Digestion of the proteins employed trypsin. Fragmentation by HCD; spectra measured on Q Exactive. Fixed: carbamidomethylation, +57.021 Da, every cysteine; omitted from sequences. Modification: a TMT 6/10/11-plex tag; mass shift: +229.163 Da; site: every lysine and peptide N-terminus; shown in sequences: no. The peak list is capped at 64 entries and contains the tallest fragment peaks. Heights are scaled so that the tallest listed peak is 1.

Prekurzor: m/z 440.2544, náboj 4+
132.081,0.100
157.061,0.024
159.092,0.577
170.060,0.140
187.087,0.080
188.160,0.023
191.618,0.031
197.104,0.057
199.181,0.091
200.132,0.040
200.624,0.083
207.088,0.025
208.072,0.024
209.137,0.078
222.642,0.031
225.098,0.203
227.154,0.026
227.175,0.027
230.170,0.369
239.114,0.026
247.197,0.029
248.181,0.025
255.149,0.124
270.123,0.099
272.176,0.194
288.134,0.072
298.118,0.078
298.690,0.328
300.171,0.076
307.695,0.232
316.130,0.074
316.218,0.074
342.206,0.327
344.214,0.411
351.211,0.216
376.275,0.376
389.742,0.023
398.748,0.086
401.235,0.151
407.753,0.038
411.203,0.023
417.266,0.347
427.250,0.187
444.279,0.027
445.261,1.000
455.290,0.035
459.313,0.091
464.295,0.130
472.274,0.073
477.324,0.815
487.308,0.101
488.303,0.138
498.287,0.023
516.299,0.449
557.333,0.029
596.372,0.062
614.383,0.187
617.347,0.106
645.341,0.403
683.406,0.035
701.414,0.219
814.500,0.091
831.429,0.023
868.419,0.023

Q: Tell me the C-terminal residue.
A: It is lysine (K).

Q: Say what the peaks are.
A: 376.275 is y1 +K, 477.324 is y2 +T, 614.383 is y3 +H, 307.695 is y3^2+, 701.414 is y4 +S, 351.211 is y4^2+, 814.500 is y5 +L, 407.753 is y5^2+, 464.295 is y6^2+ +L, 557.333 is y7^2+ +W, 472.274 is y10^3+ +TAE, 344.214 is b1 +N, 445.261 is b2 +T, 516.299 is b3 +A, 645.341 is b4 +E, 459.313 is y2-H2O, 596.372 is y3-H2O, 298.690 is y3-H2O^2+, 683.406 is y4-H2O, 342.206 is y4-H2O^2+, 398.748 is y5-H2O^2+, 455.290 is y6-H2O^2+, 427.250 is b2-H2O, 498.287 is b3-H2O, 316.218 is a1, 417.266 is a2, 488.303 is a3, 617.347 is a4, 197.104 is int. SH-CO, 199.181 is int. LL-CO, 207.088 is int. SH-H2O, 225.098 is int. SH, 227.175 is int. LL, 239.114 is int. HT, 272.176 is int. WL-CO, 288.134 is int. EW-CO, 298.118 is int. EW-H2O, 300.171 is int. WL, 316.130 is int. EW, 159.092 is Imm-W, 230.170 is whole tag

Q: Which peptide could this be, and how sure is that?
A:
  NTAEWLLSHTK	99%

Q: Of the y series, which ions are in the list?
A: y1, y2, y3, y4, y5, y6, y7 and y10.

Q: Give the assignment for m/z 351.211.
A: m/z 351.211 is due to y4^2+, that is, the last 4 residues (SHTK), charge 2+.

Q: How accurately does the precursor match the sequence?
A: theoretical_mz=440.2542; error=+0.4 ppm.

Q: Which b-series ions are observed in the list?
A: b1, b2, b3 and b4.